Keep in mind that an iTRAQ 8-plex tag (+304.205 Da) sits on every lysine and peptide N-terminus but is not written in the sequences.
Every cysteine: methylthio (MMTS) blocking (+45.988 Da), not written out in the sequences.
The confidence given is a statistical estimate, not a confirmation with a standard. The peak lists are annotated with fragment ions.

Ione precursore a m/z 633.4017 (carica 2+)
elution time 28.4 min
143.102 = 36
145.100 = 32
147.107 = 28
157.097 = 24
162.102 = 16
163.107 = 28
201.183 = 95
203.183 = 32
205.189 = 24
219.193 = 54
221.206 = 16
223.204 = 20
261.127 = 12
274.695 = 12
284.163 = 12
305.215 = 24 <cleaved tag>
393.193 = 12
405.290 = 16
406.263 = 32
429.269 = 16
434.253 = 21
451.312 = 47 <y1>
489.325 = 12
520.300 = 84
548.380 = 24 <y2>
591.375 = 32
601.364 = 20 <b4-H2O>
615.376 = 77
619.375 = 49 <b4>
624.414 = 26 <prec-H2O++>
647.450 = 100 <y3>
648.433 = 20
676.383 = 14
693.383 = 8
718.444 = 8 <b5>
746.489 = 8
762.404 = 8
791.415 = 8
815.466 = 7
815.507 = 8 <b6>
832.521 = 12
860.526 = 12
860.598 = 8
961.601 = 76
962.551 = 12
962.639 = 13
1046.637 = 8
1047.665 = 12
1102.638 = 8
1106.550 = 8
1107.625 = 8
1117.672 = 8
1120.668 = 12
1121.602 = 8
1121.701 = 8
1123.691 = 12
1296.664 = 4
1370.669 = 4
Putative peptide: GSLGVPK
Certainty: 70%
Neutral mass: 1264.789 Da

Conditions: Sample organism: Homo sapiens. Experimental condition: strain: Calu-3; material: cells. Digestion: trypsin. Source instrument: TripleTOF 5600.